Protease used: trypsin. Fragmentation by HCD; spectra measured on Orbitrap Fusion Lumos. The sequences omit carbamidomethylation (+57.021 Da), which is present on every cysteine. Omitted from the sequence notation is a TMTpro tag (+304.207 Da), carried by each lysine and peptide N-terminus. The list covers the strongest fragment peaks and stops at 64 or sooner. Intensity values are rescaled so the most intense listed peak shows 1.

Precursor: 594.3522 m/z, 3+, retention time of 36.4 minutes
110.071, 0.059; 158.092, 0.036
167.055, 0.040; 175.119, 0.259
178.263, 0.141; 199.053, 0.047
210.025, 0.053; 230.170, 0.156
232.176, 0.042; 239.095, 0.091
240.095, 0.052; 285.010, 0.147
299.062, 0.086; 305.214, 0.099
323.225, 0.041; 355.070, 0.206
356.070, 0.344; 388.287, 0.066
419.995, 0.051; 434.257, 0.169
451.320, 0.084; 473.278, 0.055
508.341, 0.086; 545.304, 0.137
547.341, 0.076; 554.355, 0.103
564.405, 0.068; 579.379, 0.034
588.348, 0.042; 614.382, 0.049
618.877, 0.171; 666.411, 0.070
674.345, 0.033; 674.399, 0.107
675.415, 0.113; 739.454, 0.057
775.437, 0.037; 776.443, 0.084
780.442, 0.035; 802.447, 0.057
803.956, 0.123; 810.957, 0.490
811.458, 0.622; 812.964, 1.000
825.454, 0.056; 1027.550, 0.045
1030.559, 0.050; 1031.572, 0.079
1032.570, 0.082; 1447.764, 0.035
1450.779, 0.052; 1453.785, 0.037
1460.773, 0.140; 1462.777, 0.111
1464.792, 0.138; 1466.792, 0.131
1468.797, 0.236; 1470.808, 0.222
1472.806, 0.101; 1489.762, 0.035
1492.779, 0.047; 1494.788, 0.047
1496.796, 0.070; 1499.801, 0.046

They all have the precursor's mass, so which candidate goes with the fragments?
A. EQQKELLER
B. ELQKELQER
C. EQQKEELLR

B, i.e. ELQKELQER. Match counts for b and y ions: 5 for A, 10 for B and 4 for C.

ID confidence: very high, 99%
Identified fragments: y1-17 = 158.092 | y1 = 175.119 | whole tag = 305.214 | b1 = 434.257 | y4 = 545.304 | b2 = 547.341 | b4^2 = 554.355 | p-18^3 = 588.348 | b5^2 = 618.877 | b6-18^2 = 666.411 | y5 = 674.345 | y8^2 = 674.399 | b6^2 = 675.415 | b7^2 = 739.454